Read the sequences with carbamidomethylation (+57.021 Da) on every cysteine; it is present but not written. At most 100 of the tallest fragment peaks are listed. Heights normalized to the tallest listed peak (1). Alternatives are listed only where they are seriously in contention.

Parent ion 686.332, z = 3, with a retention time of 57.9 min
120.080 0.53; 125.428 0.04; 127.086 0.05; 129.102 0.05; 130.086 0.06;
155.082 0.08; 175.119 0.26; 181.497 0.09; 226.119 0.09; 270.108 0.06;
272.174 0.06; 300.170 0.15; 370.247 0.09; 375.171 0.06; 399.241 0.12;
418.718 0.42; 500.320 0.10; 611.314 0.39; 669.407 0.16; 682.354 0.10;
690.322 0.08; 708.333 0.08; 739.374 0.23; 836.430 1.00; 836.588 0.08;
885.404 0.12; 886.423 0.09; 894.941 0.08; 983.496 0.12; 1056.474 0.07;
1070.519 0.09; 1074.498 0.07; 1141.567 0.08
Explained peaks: [(611.314, "y5"), (682.354, "y6 +A"), (739.374, "y7 +G"), (836.430, "y8 +P"), (418.718, "y8^2"), (983.496, "y9 +F"), (1070.519, "y10 +S"), (1141.567, "y11 +A"), (894.941, "y18^2"), (1074.498, "b13"), (129.102, "y1-H2O"), (130.086, "y1-NH3"), (886.423, "y18-NH3^2"), (1056.474, "b13-H2O"), (127.086, "int. GP-CO"), (155.082, "int. GP"), (226.119, "int. PGA"), (120.080, "Imm-F")]
Hits:
- GGGPPSAGSTFASFPGAPETHK, highly likely, 90%
PTMs: none
Elemental formula: C91H133N25O30
Share of listed intensity explained: 70%
Bond coverage: 8 of 21
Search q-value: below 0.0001
Taxon: Toxoplasma gondii
Neutral mass: 2055.974 Da

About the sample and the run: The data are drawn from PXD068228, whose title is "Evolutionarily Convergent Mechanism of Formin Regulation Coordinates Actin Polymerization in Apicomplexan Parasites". The sample is from Toxoplasma gondii ME49. The sample: strain: ME49; extract: in-gel tryptic digest. enzyme=trypsin. Measured on Orbitrap Eclipse.